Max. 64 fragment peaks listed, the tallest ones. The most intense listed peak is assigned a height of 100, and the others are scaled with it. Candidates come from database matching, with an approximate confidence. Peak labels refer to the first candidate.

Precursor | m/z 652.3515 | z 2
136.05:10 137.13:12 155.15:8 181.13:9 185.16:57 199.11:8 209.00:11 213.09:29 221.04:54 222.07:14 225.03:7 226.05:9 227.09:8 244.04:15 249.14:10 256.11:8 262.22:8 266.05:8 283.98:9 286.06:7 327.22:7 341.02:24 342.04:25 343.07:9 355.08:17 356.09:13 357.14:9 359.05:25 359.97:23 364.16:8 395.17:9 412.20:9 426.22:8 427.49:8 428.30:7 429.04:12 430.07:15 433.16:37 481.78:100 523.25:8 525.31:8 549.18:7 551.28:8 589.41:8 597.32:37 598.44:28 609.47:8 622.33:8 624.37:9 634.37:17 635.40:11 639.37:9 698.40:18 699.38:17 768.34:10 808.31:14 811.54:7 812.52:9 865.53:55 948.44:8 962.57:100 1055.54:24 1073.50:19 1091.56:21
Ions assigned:
  155.15 y1
  283.98 y2
  412.20 y3
  525.31 y4
  639.37 y5
  768.34 y6
  865.53 y7
  433.16 y7²⁺
  962.57 y8
  481.78 y8²⁺
  1091.56 y9
  213.09 b2
  342.04 b3
  137.13 y1-H2O
  395.17 y3-NH3
  622.33 y5-NH3
  1073.50 y9-H2O
  185.16 a2
Peptide candidates:
#1 IVEPPENIQEK(+8.01): confident, 99%
Modified residues: a heavy SILAC label on K11; Calculated monoisotopic mass: 1302.6911 Da; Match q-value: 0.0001; Species: Homo sapiens; Measured neutral mass: 1302.688 Da

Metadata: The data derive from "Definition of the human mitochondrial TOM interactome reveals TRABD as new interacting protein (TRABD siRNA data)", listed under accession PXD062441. Species: Homo sapiens. The sample: strain: HEK293 Flp-In T-REx; material: whole cell lysate; medium: SILAC DMEM high glucose with 10% dialyzed FBS; time: 72 h after siRNA transfection; silac mix: TRABD siRNA versus non-targeting siRNA. Digestion: trypsin. The mass spectrometer used was Orbitrap Ascend, with HCD as the fragmentation method. Fragments were measured at unit resolution, so match them within 0.5 m/z.